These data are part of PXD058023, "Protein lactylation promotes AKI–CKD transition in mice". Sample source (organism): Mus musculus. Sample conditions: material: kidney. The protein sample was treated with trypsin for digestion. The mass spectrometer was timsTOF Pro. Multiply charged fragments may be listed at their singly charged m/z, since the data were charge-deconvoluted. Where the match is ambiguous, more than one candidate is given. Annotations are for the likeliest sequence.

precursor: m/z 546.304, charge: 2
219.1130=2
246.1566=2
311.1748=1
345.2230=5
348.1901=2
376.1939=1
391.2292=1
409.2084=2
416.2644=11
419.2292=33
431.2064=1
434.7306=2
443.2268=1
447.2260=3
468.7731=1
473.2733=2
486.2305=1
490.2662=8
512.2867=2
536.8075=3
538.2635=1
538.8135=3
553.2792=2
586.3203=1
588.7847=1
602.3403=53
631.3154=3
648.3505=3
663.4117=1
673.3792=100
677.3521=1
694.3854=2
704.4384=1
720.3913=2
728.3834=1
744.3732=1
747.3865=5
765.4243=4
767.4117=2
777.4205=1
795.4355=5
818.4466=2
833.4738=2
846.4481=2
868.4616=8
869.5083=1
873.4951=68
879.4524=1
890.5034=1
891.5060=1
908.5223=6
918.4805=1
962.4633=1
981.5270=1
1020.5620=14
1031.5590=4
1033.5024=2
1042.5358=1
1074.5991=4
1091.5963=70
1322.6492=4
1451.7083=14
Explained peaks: b2 (219.1130); y2 (246.1566); y3 (345.2230); int. FK[+72.0211] (348.1901); y4 (416.2644); b3 (419.2292); b4 (490.2662); y5 (602.3403); y6 (673.3792); b6 (747.3865); b7 (846.4481); y7 (873.4951); y8 (1020.5620); precursor (1091.5963)
Hits:
  AFK[+72.0211]AWAVAR, strong
PTMs: lactylation on K3; Elemental formula: C52H78N14O12; Calculated mass: 1090.5924 Da; Intensity explained: 77%; Bonds covered: 7 of 8; Neutral mass: 1090.593 Da; Stretches of unproven order: A8-R9